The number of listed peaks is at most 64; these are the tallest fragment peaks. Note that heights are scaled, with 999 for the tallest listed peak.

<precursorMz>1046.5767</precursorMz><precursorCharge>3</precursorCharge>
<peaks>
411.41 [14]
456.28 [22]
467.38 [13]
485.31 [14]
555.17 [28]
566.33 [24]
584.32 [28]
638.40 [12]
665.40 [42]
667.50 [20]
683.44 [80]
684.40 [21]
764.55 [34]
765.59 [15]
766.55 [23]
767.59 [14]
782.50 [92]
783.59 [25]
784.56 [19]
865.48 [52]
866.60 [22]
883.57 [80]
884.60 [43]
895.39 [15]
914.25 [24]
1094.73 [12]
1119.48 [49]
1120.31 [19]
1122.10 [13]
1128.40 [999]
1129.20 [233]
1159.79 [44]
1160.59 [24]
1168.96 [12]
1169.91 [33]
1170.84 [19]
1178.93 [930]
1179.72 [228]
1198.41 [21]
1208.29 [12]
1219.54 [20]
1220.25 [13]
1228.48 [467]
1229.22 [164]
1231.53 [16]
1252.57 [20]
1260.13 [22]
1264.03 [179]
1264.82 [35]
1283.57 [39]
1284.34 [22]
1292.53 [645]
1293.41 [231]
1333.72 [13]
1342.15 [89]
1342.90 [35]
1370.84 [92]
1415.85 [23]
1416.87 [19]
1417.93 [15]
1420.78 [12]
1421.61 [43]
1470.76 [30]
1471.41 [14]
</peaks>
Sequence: VVVTGVGAVTPLGNTIEDSWAAAIRGQSGIAK
Chance of being right: 90%
Runners-up: none
Mods: none | Elemental formula: C138H229N39O44 | Calculated mass: 3136.6881 Da | Precursor error: +6.4 ppm | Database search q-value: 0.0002 | Species: Bdellovibrio bacteriovorus | Precursor neutral mass: 3136.708 Da | Residues whose order the peaks leave open: V1-G5, P11-D18, S19-K32
Fragment matches:
<peaks>
411.41 [14] (?)
456.28 [22] (b5)
467.38 [13] (?)
485.31 [14] (?)
555.17 [28] (?)
566.33 [24] (?)
584.32 [28] (?)
638.40 [12] (?)
665.40 [42] (?)
667.50 [20] (?)
683.44 [80] (b8)
684.40 [21] (b8+i)
764.55 [34] (b9-H2O)
765.59 [15] (b9-H2O+i)
766.55 [23] (?)
767.59 [14] (?)
782.50 [92] (b9)
783.59 [25] (b9+i)
784.56 [19] (?)
865.48 [52] (b10-H2O)
866.60 [22] (b10-H2O+i)
883.57 [80] (b10)
884.60 [43] (b10+i)
895.39 [15] (?)
914.25 [24] (?)
1094.73 [12] (?)
1119.48 [49] (?)
1120.31 [19] (?)
1122.10 [13] (?)
1128.40 [999] (y22^2)
1129.20 [233] (?)
1159.79 [44] (?)
1160.59 [24] (?)
1168.96 [12] (?)
1169.91 [33] (?)
1170.84 [19] (?)
1178.93 [930] (y23^2)
1179.72 [228] (?)
1198.41 [21] (?)
1208.29 [12] (?)
1219.54 [20] (?)
1220.25 [13] (?)
1228.48 [467] (y24^2)
1229.22 [164] (?)
1231.53 [16] (?)
1252.57 [20] (?)
1260.13 [22] (?)
1264.03 [179] (y25^2)
1264.82 [35] (?)
1283.57 [39] (?)
1284.34 [22] (?)
1292.53 [645] (y26^2)
1293.41 [231] (?)
1333.72 [13] (?)
1342.15 [89] (y27^2)
1342.90 [35] (?)
1370.84 [92] (?)
1415.85 [23] (y14)
1416.87 [19] (y14+i)
1417.93 [15] (?)
1420.78 [12] (?)
1421.61 [43] (?)
1470.76 [30] (?)
1471.41 [14] (?)
</peaks>

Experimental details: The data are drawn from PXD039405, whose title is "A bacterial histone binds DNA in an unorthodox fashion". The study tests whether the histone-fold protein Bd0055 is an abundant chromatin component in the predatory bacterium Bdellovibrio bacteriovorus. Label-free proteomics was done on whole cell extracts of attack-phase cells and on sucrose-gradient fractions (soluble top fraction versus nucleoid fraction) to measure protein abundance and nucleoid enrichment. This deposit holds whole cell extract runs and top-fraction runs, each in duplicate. Digest: trypsin. Fragmentation used: CID. Expect fragment mass errors of up to 0.5 m/z.